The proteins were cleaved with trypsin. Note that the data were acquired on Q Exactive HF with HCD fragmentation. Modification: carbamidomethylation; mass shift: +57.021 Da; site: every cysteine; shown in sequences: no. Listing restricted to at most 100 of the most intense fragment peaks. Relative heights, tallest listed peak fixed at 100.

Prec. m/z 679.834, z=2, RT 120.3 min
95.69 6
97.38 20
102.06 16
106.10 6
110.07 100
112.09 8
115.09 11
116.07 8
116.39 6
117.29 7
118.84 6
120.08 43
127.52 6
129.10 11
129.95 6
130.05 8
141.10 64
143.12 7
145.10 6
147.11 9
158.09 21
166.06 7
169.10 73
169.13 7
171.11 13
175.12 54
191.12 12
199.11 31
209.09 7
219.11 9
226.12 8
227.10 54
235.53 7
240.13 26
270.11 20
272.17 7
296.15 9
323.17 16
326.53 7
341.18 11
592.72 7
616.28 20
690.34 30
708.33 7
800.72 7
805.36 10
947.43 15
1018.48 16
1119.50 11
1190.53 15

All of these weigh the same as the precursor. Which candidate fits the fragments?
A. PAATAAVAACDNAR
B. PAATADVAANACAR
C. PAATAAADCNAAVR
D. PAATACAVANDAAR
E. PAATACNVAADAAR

C, sequence PAATAAADCNAAVR. Matched b and y ions: 7 for A, 7 for B, 9 for C, 7 for D and 7 for E.

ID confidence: near certain, 99%
Interpreted peaks: immonium R-NH3 (112.09); a2+ (141.10); y1-NH3+ (158.09); b2+ (169.10); y1+ (175.12); b3+ (240.13); b4-H2O+ (323.17); b4+ (341.18); y6+ (690.34); y7+ (805.36); y9+ (947.43); y10+ (1018.48); y11+ (1119.50)